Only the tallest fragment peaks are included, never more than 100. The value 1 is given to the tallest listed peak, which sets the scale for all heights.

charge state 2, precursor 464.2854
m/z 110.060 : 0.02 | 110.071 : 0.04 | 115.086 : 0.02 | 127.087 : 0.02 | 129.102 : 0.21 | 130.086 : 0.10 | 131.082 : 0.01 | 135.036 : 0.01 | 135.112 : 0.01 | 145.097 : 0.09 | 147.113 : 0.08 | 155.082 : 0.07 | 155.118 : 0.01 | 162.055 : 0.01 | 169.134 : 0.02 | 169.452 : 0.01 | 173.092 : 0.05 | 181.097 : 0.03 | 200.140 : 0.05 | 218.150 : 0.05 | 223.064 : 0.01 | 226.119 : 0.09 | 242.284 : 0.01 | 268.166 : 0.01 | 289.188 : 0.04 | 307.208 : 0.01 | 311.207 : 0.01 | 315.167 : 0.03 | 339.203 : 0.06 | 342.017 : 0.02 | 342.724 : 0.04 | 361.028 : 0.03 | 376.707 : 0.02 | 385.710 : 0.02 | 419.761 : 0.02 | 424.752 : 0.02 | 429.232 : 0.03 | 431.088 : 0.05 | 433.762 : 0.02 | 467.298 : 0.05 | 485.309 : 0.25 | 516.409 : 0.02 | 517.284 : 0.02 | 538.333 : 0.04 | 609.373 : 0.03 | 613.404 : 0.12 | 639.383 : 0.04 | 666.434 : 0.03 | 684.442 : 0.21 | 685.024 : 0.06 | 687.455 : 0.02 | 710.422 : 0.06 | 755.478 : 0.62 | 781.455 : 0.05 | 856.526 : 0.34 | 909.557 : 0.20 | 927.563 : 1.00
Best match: ATAAKPVAAK
Probability correct: 99%
Molecular formula: C41H74N12O12 | Calculated monoisotopic mass: 926.5549 Da | Bonds covered: 8 of 9 | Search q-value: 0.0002 | Protein: Collagen alpha-3(VI) chain (COL6A3, P12111) | Residues: 2939-2948 | Organism: Homo sapiens | Order not fixed by the main ion series: P6-V7
Explained peaks: y1+ +K 147.113 | y2+ +A 218.150 | y3+ +A 289.188 | y5+ +PV 485.309 | y6+ +K 613.404 | y6++ 307.208 | y7+ +A 684.442 | y7++ 342.724 | y8+ +A 755.478 | y9+ +T 856.526 | b2+ +AT 173.092 | b4+ +AA 315.167 | b7+ +KPV 639.383 | b8+ +A 710.422 | b9+ +A 781.455 | y1-H2O+ 129.102 | y1-NH3+ 130.086 | y2-H2O+ 200.140 | y9-H2O++ 419.761 | b2-H2O+ 155.082 | b3-H2O+ 226.119 | a2+ 145.097 | prec+ 927.563 | int(PVA) 268.166 | int(PVAA) 339.203

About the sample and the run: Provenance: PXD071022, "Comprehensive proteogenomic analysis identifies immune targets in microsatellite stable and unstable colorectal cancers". Taxon: Homo sapiens. Recorded for this sample: material: primary tumor tissue (colon); clinical group: colorectal adenocarcinoma; extract: HLA class I peptides (W6/32 immunoprecipitation). The peptides were analyzed without enzymatic digestion. The measurements were made on Orbitrap Ascend.